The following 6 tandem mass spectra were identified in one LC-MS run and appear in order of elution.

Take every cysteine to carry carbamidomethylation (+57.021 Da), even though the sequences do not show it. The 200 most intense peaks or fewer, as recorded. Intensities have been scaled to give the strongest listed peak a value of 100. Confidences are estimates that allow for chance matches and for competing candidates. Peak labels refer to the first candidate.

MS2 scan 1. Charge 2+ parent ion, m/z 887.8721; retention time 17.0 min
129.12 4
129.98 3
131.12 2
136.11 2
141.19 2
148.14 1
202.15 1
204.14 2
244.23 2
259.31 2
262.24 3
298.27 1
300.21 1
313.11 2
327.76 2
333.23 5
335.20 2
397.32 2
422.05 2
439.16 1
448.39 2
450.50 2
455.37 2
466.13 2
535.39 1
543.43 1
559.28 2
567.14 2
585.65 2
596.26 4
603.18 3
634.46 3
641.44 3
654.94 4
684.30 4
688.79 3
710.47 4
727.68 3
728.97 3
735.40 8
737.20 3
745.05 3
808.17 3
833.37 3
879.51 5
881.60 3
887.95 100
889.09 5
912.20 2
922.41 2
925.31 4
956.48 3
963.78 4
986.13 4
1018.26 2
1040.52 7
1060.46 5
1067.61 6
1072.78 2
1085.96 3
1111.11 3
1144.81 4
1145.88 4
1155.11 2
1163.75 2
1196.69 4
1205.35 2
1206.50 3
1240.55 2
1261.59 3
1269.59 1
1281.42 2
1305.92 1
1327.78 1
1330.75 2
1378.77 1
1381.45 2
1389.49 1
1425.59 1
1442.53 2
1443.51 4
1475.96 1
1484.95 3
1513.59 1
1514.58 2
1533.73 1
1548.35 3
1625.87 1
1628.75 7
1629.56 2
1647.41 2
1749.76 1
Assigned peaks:
735.40  y7
1628.75  b15
1040.52  b9
333.23  y3
129.12  y1-H2O
262.24  y2
397.32  b3
559.28  y5-H2O
448.39  y4
1442.53  b13
1629.56  b15 13C
1425.59  b13-NH3
1378.77  y13
1513.59  b14
Candidate peptides:
1) (-17.03)-QREEQAEADGTEDADK | probable

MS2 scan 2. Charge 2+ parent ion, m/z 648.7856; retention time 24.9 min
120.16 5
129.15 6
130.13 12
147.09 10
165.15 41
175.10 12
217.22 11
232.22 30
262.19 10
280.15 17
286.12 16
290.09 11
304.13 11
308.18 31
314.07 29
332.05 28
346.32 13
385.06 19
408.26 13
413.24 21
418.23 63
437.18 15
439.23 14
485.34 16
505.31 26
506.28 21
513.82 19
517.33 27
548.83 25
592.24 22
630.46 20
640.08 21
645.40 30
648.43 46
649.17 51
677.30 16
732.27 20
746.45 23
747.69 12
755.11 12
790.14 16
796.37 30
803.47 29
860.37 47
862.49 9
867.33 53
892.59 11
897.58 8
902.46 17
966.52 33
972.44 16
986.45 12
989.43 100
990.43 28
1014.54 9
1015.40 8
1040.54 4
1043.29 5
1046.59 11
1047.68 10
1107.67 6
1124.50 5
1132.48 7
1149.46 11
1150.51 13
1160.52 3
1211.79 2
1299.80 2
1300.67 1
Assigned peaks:
989.43  y9
418.23  y4
860.37  y8
308.18  b2
645.40  y6
232.22  y2
990.43  y9 13C
517.33  y5
746.45  y7
640.08  precursor-H2O++
280.15  a2
437.18  b3
175.10  y1
290.09  b2-H2O
1149.46  y10
862.49  b7-NH3
1132.48  y10-NH3
Candidate peptides:
1) FCENTQVGEGR | confident

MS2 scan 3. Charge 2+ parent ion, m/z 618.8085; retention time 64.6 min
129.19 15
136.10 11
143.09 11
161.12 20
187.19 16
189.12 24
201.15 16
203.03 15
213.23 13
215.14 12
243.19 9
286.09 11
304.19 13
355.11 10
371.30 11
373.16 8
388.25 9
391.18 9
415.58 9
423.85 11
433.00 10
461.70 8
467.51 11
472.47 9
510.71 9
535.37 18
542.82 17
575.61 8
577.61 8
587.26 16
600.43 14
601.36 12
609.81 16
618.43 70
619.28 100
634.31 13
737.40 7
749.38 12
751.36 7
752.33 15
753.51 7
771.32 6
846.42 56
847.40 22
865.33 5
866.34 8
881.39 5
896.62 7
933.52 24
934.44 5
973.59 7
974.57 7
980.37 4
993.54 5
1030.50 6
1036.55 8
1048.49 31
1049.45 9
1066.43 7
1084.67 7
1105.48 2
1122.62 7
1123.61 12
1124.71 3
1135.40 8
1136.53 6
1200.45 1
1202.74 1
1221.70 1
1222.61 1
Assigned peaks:
846.42  y7
1048.49  y9
933.52  y8
189.12  b2
847.40  y7 13C
161.12  a2
535.37  y4
609.81  precursor-H2O++
129.19  y1-H2O
304.19  b3
634.31  y5
749.38  y6
467.51  y8++
423.85  y7++
286.09  b3-H2O
391.18  b4
1049.45  y9 13C
388.25  y3
243.19  y2-NH3
1135.40  y10
373.16  b4-H2O
1030.50  y9-H2O
1136.53  y10 13C
934.44  y8 13C
Candidate peptides:
1) TSDSPDVFQIK | confident

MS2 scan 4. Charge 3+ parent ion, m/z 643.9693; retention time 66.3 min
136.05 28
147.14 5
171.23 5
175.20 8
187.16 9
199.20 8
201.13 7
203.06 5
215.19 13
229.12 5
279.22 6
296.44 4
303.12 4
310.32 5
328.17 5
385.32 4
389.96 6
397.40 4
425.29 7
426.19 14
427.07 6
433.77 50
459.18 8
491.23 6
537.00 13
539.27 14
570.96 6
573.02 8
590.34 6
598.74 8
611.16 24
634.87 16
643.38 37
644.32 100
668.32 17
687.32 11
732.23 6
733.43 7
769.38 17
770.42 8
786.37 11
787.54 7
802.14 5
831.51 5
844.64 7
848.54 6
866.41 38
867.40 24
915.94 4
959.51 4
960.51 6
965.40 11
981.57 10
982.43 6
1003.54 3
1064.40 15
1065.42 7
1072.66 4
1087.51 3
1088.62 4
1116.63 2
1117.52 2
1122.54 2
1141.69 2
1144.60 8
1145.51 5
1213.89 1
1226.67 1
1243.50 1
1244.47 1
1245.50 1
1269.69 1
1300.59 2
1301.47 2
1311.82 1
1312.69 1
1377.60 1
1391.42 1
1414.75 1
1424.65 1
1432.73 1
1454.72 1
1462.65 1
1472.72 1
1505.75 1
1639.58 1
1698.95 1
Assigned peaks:
433.77  y7++
866.41  y7
136.05  immonium Y
611.16  y16+++
769.38  y6
668.32  y5
1064.40  b10
539.27  y4
426.19  y3
786.37  b8
687.32  b7
981.57  y8
175.20  y1
770.42  y6 13C
1144.60  y9
787.54  b8 13C
1065.42  b10 13C
982.43  y8 13C
491.23  y8++
328.17  b3
1145.51  y9 13C
802.14  y14++
915.94  y16++
1300.59  y11
1244.47  b12-H2O
1391.42  b13
1243.50  y10
Candidate peptides:
1) VPMGNMGVYDPTEIHNR | confident

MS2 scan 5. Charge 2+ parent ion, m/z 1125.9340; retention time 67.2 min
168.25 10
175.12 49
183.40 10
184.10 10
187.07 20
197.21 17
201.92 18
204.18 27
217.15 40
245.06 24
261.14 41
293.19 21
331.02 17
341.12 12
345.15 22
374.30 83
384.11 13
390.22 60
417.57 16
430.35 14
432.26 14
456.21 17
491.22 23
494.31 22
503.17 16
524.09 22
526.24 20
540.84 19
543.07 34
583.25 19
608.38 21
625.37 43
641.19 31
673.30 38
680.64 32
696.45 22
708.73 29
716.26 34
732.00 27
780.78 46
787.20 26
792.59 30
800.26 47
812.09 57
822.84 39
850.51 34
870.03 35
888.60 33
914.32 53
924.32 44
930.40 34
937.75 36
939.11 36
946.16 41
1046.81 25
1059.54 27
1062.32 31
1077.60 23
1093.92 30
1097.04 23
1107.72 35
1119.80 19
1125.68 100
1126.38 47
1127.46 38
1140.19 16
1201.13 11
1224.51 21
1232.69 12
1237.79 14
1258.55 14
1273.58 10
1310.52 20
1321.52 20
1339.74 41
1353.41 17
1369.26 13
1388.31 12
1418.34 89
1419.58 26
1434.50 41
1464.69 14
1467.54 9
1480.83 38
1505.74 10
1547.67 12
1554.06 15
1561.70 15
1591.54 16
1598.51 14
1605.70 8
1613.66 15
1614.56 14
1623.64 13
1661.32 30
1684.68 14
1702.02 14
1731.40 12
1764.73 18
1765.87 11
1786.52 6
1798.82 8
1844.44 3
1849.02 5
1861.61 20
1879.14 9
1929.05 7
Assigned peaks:
1418.34  y11
390.22  b3
914.32  y7
175.12  y1
625.37  y5
261.14  b2
494.31  y4
1861.61  y15
503.17  b4
1258.55  y10
1547.67  y12
1786.52  a15
Candidate peptides:
1) M(+15.99)IEISNECMNVCEMGM(+15.99)DR | probable
2) M(+15.99)IEISNECMNVCEM(+15.99)GMDR | unlikely
Too few site-determining ions to place the modification firmly.

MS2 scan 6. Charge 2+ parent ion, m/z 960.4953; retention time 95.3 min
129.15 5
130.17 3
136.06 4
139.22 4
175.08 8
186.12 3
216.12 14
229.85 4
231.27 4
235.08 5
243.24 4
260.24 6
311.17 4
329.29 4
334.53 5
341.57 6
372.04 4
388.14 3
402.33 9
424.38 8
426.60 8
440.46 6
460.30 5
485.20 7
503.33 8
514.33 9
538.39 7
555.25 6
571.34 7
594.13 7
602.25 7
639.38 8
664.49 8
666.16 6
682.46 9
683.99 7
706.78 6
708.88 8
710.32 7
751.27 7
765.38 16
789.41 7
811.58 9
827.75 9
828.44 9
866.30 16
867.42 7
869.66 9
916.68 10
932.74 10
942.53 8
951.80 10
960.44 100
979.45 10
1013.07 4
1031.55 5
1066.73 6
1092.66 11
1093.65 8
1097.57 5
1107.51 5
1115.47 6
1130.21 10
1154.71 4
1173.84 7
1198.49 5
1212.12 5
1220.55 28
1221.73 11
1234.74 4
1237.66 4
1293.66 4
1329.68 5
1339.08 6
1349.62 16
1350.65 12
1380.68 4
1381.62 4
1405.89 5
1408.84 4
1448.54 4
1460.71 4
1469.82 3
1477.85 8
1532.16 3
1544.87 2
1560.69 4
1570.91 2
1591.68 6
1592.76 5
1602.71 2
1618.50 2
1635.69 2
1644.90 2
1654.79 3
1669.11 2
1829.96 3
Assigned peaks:
1220.55  y10
765.38  y6
1349.62  y11
866.30  y7
216.12  b2
1350.65  y11 13C
1221.73  y10 13C
1092.66  y9
979.45  y8
951.80  precursor-H2O++
402.33  y3
682.46  b6-H2O
828.44  b7
1093.65  y9 13C
175.08  y1
1477.85  y12
602.25  y5
867.42  y7 13C
571.34  b5
1591.68  y13
1592.76  y13 13C
329.29  b3
136.06  immonium Y
1460.71  y12-NH3
311.17  b3-H2O
Candidate peptides:
1) TNINQEQLLTYAENIR | confident

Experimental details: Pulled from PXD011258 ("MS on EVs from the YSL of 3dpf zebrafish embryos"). Biological source: Danio rerio. Experimental condition: material: extracellular vesicles. Digestion: trypsin. Acquisition: HCD on LTQ Orbitrap. Expect fragment mass errors of up to 0.5 m/z.